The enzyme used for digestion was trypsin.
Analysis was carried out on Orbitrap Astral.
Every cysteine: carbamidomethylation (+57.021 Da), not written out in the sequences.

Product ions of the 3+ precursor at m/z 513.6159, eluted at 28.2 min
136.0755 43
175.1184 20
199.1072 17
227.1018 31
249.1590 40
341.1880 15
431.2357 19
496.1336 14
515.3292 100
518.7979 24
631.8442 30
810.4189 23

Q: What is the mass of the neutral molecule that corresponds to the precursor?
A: 1537.826 Da, i.e. (m/z − 1.00728) × 3.

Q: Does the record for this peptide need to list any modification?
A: No, none.

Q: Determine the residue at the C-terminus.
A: R, arginine.

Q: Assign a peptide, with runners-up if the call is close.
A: YLPELLEHIQAGR
Confidence: 98%

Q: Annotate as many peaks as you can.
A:
136.08	imm Y
175.12	y(1)
199.11	int. PE-CO
227.10	int. PE
249.16	a(2)
341.19	y(6) 2+
431.24	y(4)
518.80	y(9) 2+
631.84	y(11) 2+
810.42	y(7)